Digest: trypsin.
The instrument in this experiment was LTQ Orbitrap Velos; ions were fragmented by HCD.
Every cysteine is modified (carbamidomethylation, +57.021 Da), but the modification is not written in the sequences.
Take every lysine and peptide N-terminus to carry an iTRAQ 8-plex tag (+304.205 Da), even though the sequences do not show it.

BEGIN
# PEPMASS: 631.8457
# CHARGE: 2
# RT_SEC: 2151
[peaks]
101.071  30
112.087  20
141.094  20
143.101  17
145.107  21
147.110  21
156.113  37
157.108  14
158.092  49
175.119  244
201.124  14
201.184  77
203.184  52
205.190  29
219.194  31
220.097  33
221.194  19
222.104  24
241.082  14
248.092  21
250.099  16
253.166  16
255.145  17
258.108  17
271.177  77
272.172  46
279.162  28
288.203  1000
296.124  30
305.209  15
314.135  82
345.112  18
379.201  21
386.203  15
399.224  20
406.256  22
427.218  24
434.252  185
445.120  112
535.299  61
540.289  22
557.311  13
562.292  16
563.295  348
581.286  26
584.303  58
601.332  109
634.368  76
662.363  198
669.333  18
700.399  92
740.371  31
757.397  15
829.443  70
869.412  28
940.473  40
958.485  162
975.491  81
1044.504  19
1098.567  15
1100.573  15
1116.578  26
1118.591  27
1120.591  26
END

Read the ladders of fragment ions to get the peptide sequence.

The precursor appears at m/z 631.8457 with charge 2+; its neutral mass is 1261.677 Da.

The y-ion series, read from the C-terminus, with a start of 19.018 (water plus a proton):
y1 175.119: +156.101 = R
y2 288.203: +113.084 = L/I
y 601.332: +313.129 = residues not identified by this step
y 700.399: +99.067 = V
y 829.443: +129.044 = E
Taking the last y ion from MH+ leaves 433.24 = E with the terminal +304.21

b ions, from the N-terminus, starting at a proton (1.007):
b1 434.252: +433.245 = E with the terminal +304.21
b2 563.295: +129.043 = E
b3 662.363: +99.068 = V
b 975.491: +313.128 = residues not identified by this step
The last b ion falls 269.18 short of MH+ minus water, which corresponds to a gap that may be L/I + R (this step gives no order)

From these steps alone: EEV(313.128 Da)LR. Each L may be isoleucine.

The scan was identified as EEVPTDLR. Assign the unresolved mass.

313.128 Da is PTD, whose residues add up to 313.127.
Calculated mass 1261.682 Da; observed 1261.677 Da.

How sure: 99%
Fragment annotation: y1 175.119, y2 288.203, y5 601.332, y6 700.399, y7 829.443, b1 434.252, b2 563.295, b3 662.363, b6 975.491, y1-18 157.108, y1-17 158.092, y2-17 271.177, y3-17 386.203, y5-17 584.303, a1 406.256, a2 535.299, a3 634.368, internal PTD-18 296.124, internal PTD 314.135, internal EVPT 427.218, immonium R-17 112.087, whole tag 305.209